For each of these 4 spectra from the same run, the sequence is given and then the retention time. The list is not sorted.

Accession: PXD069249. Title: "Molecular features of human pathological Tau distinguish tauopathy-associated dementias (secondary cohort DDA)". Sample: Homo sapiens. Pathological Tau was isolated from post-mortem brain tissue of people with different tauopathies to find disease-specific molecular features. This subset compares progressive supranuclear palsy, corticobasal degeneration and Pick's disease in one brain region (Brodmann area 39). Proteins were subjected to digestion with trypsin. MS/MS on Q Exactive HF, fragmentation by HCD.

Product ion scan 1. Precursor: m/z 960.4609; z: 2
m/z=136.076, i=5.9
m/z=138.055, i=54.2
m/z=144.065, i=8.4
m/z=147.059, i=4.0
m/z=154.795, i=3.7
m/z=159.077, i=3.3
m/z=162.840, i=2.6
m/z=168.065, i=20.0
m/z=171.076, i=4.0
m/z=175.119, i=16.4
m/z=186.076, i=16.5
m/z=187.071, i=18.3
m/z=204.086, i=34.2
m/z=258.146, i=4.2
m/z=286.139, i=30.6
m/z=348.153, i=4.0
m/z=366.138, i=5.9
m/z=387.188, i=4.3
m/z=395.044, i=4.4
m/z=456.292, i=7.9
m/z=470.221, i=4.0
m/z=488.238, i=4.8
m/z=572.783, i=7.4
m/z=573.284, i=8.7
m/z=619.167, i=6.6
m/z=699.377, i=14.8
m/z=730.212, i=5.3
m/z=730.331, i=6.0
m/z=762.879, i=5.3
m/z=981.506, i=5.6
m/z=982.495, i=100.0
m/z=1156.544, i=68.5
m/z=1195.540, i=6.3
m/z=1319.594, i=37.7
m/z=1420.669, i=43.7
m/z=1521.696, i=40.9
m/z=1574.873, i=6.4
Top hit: GEVITTYC(pam)PAN(deam)NEPIAR (confidence 95%)
Peak assignments:
y1: 175.119
y4: 456.292
y6: 699.377
y9: 982.495
y10: 1156.544
y11: 1319.594
y13: 1521.696
b2: 187.071
b3: 286.139
a2: 159.077
a3: 258.146
imm Y: 136.076
RT: 36.2 min

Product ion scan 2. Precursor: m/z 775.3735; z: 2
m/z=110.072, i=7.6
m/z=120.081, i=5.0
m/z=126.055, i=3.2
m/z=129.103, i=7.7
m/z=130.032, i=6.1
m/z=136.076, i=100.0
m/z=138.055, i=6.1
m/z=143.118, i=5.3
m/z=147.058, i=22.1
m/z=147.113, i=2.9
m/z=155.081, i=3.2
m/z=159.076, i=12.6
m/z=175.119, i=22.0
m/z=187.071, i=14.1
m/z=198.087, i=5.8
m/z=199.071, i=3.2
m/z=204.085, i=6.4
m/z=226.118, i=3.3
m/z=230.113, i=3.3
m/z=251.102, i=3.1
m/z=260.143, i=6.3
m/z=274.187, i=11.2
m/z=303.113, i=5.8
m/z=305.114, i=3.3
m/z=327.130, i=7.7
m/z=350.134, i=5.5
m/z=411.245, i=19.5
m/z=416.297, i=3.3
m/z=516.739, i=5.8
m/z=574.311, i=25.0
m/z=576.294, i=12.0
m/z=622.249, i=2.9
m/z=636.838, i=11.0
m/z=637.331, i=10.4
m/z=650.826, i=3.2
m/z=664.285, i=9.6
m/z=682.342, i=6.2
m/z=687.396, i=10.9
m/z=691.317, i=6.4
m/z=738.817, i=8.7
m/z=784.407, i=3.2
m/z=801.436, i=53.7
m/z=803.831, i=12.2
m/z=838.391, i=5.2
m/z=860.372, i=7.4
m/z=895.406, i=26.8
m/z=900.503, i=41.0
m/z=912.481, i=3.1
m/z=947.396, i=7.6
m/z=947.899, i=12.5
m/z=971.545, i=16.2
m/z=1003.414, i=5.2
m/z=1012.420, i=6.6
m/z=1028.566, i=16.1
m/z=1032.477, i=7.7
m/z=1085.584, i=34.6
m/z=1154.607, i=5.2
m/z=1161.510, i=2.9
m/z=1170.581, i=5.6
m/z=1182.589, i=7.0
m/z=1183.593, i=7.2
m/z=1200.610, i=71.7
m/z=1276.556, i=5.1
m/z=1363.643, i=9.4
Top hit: DAYS(fo)GGAVNLYHVR (confidence 90%)
Peak assignments:
y1: 175.119
y2: 274.187
y3: 411.245
y4: 574.311
y5: 687.396
y6: 801.436
y7: 900.503
y8: 971.545
y9: 1028.566
y10: 1085.584
y11: 1200.610
y12^2: 682.342
b2: 187.071
b3: 350.134
b12: 1276.556
y6-NH3: 784.407
y11-NH3: 1183.593
a2: 159.076
imm H: 110.072
imm Y: 136.076
RT: 26.6 min

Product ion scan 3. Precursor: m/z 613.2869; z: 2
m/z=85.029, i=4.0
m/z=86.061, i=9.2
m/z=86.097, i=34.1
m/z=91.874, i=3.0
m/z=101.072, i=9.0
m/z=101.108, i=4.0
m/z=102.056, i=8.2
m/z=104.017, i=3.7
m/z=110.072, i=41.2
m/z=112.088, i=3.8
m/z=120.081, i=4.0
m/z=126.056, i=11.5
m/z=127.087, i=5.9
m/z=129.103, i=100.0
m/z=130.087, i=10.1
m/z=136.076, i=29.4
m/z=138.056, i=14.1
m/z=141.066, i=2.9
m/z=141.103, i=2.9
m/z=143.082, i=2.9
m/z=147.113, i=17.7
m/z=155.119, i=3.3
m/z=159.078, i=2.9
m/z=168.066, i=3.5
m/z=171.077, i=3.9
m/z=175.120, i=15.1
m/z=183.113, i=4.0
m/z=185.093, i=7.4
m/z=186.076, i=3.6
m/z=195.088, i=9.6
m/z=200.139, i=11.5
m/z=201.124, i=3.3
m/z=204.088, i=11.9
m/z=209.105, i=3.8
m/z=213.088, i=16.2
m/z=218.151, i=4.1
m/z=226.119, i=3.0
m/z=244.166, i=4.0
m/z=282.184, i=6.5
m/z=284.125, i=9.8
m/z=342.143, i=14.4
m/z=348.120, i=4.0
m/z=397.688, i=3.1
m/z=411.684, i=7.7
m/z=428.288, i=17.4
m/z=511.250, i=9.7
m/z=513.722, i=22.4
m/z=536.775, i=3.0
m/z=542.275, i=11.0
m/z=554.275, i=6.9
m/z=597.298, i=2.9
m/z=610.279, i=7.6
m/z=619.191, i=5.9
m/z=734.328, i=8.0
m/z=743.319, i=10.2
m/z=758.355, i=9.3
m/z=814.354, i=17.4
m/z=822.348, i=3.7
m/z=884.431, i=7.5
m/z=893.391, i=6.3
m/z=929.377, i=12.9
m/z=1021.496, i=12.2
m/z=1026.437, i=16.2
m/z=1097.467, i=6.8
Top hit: KAPDAGGC(pam)LHAD (confidence 99%)
Peak assignments:
y3: 342.143
y7: 743.319
y8: 814.354
y9: 929.377
y10: 1026.437
y10^2: 513.722
y11: 1097.467
b2: 200.139
b7: 597.298
b9: 884.431
b10: 1021.496
b10^2: 511.250
b2-NH3: 183.113
a1: 101.108
int(APD): 284.125
imm L/I: 86.097
imm H: 110.072
RT: 7.3 min

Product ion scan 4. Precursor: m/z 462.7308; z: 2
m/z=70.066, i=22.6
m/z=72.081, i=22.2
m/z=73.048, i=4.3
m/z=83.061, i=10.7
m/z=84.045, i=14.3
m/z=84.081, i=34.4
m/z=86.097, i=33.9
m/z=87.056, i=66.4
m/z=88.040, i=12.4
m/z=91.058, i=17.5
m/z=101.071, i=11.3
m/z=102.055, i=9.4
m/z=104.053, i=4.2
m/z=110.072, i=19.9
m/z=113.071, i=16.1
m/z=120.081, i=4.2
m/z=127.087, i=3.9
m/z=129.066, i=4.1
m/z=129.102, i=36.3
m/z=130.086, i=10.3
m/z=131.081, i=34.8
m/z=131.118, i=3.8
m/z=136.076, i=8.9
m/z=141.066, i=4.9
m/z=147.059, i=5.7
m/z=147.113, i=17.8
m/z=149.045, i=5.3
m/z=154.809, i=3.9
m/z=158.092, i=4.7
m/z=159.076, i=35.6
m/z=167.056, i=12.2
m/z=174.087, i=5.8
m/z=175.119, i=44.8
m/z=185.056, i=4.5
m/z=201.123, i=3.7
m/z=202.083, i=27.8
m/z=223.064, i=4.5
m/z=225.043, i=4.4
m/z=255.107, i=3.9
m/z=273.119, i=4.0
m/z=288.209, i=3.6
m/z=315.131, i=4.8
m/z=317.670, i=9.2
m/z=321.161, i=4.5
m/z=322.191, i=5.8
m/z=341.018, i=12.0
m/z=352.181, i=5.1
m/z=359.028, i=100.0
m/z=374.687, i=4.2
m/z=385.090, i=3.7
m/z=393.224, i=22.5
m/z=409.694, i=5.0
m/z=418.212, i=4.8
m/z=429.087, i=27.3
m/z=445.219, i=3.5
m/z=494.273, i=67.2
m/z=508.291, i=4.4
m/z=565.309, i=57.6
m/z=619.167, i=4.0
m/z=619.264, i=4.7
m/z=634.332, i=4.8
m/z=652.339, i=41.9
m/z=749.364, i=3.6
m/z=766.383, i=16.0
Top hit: ASNSATAFR (confidence 99%)
Peak assignments:
y1: 175.119
y2: 322.191
y3: 393.224
y4: 494.273
y5: 565.309
y6: 652.339
y7: 766.383
b2: 159.076
b3: 273.119
y1-NH3: 158.092
y6-H2O: 634.332
y6-H2O^2: 317.670
y7-NH3: 749.364
y7-H2O^2: 374.687
b2-H2O: 141.066
b3-H2O: 255.107
a2: 131.081
imm N: 87.056
imm F: 120.081
RT: 6.0 min